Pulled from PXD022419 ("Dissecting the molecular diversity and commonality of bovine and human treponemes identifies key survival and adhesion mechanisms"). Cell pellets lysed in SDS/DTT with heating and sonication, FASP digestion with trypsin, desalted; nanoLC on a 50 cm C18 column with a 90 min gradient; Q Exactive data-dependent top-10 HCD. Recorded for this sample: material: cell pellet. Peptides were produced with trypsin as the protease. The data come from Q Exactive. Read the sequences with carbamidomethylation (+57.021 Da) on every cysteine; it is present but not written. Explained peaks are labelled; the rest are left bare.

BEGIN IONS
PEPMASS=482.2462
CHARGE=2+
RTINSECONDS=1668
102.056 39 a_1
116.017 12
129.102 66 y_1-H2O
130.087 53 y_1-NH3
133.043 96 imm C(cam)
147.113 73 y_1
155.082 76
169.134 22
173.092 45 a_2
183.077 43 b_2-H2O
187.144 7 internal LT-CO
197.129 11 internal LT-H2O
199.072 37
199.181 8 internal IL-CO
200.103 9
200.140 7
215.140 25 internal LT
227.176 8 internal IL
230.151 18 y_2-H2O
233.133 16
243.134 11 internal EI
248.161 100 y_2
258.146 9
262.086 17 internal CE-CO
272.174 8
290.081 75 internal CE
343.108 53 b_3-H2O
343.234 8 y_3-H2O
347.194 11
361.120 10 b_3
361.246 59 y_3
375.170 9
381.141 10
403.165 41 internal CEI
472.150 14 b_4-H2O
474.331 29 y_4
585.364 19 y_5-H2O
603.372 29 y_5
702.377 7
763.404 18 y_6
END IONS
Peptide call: EACEILTK (99%)
PTMs: only the fixed ones; Formula: C40H70N10O15S; Monoisotopic mass: 962.4743 Da; Error: +3.7 ppm; Bonds covered: 6 of 7; Protein: Multiple sugar transport system substrate-binding protein (HMPREF9195_01391, A0AA87NRL8); Residues whose order the peaks leave open: E1-A2